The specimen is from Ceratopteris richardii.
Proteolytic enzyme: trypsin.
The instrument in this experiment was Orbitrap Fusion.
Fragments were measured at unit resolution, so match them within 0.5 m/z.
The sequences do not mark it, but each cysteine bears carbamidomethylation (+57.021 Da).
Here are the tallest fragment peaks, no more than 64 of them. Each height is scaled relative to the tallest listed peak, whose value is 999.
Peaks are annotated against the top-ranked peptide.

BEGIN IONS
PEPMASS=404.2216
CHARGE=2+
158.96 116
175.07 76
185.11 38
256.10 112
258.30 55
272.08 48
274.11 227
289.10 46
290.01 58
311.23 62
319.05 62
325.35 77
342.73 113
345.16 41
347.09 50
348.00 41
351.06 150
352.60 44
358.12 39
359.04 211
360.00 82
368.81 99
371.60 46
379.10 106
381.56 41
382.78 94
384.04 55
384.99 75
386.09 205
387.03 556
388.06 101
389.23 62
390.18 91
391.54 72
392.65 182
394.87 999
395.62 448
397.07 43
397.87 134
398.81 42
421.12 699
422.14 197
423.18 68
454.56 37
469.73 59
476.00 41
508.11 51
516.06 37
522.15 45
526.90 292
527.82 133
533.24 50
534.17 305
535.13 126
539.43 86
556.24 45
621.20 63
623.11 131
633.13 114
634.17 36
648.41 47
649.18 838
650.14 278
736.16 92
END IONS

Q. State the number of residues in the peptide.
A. Residues: 7.

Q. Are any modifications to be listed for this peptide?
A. No modification to report.

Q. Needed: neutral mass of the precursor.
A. Subtract 1.00728 from the m/z and multiply the result by 2: 806.429 Da.

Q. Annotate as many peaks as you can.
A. y_1 175.07, y_2 274.11, y_3 421.12, y_4 534.17, y_5 649.18, y_6 736.16, y_6^2 368.81, b_2 158.96, b_4 387.03, b_6 633.13, y_2-H2O 256.10, b_5-H2O 516.06, a_4 359.04, precursor-H2O^2 394.87, b_4 M+1 388.06, y_3 M+1 422.14, y_4 M+1 535.13, b_6 M+1 634.17, y_5 M+1 650.14

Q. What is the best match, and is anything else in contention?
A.
* ASDIFVR, 90%

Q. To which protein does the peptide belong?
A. NADP-dependent glyceraldehyde-3-phosphate dehydrogenase (KP509_04G012500, A0A8T2UXD0), residues 19 to 25.

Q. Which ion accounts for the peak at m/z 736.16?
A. mz=736.16; ion=y_6; description=the last 6 residues (SDIFVR), charge 1+

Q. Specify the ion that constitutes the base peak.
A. m/z 394.87 = precursor-H2O^2; the whole peptide after loss of water.

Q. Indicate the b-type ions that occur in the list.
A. b2, b4 and b6.